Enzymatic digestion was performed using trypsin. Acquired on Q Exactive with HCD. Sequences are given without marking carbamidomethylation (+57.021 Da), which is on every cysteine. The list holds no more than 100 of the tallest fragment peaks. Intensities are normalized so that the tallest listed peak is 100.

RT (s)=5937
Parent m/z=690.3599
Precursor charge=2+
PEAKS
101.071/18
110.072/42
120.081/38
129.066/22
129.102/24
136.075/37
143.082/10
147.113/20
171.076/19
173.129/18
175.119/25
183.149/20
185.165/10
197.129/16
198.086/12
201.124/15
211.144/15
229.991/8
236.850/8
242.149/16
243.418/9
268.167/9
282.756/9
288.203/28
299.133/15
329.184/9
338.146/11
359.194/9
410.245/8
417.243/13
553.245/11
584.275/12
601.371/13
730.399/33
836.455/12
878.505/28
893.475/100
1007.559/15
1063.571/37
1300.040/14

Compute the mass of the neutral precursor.
Take the m/z, subtract 1.00728, multiply what remains by 2, and you get 1378.705 Da.

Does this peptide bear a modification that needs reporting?
No.

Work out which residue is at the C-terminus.
Residue: arginine (R).

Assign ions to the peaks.
893.475,y7+
136.075,Y immonium
1063.571,y9+
730.399,y6+
288.203,y2+
175.119,y1+
129.066,b2+
101.071,a2+
299.133,b4-H2O+
601.371,y5+
417.243,y3+
198.086,b3-H2O+
359.194,int STGI

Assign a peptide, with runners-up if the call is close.
GASTGIYEALELR
ID confidence: near certain

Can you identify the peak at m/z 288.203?
You are looking at y2+ at m/z 288.203, which corresponds to the last 2 residues (LR), charge 1+.

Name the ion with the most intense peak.
m/z 893.475: y7+, the last 7 residues (YEALELR), charge 1+.

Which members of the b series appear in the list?
b2.